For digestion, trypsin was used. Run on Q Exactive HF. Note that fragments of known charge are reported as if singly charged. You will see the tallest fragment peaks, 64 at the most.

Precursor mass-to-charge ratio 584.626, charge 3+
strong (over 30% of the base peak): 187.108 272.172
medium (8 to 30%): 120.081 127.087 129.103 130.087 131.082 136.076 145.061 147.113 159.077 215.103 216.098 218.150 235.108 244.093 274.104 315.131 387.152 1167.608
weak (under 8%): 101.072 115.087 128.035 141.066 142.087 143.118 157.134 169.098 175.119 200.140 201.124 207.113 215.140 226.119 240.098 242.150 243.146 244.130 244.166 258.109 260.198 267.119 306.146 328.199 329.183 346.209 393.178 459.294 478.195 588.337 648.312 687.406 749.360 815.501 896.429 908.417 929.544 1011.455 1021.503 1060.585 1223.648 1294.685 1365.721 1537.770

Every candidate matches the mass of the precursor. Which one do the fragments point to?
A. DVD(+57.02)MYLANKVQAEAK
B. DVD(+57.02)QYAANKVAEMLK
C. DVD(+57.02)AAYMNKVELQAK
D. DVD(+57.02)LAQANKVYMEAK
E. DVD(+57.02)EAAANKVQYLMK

Candidate C, DVD(+57.02)AAYMNKVELQAK. Ion types: b and y; matched: 6 for A, 6 for B, 15 for C, 6 for D and 5 for E.

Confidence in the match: probable, 90%
Ion assignments:
immonium Q	101.072
y1-H2O	129.103
y1-NH3	130.087
immonium Y	136.076
y1	147.113
a2	187.108
y2-H2O	200.140
y2-NH3	201.124
int. AY-CO	207.113
b2	215.103
int. D(+57.02)A-CO	216.098
y2	218.150
int. AY	235.108
int. LQ	242.150
int. NK	243.146
int. D(+57.02)A	244.093
int. AAY	306.146
int. D(+57.02)AA	315.131
y3-H2O	328.199
y3-NH3	329.183
y3	346.209
b3	387.152
y4	459.294
int. D(+57.02)AAY	478.195
y5	588.337
y6	687.406
y7	815.501
y8	929.544
y9	1060.585
y10	1223.648
y11	1294.685
y12	1365.721
y13	1537.770